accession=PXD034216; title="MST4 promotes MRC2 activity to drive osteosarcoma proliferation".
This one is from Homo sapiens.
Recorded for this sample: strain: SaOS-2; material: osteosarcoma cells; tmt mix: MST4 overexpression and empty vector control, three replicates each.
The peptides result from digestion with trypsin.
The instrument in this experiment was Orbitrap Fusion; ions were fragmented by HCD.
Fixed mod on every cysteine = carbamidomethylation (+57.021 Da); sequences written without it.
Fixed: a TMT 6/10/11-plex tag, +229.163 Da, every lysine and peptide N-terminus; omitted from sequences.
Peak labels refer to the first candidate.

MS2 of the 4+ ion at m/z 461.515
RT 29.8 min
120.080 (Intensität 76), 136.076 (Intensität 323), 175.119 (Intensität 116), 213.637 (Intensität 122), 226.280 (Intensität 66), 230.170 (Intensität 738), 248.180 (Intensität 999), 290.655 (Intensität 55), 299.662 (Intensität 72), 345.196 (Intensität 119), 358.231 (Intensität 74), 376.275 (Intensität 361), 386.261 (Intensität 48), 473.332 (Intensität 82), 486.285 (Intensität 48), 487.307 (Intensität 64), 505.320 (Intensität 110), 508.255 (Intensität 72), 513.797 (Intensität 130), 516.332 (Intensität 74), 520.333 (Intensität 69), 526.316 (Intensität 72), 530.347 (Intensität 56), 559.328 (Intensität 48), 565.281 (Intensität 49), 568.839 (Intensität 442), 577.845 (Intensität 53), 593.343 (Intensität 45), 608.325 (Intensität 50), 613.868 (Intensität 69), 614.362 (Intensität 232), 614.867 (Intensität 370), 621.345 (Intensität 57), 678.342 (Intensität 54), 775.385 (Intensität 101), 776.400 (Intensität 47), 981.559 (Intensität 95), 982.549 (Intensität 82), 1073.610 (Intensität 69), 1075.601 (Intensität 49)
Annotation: y1 +R = 175.12; y5 = 678.34; y6 +P = 775.39; b4(2+) = 299.66; y8-NH3(2+) = 614.87; b4-H2O(2+) = 290.66; b6-NH3(2+) = 526.32; imm F = 120.08; whole tag = 230.17
Best candidate: SHSGLKPFVCPR
Certainty: 90%
PTMs: only the fixed ones
Chemical formula: C77[13C]8H137N21[15N]2O20S
Share of listed intensity explained: 28%
Backbone bonds with an ion: 4 of 11
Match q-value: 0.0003
Taxon: Homo sapiens
Precursor neutral mass: 1842.031 Da
Stretches of unproven order: S1-G4, L5-K6, F8-P11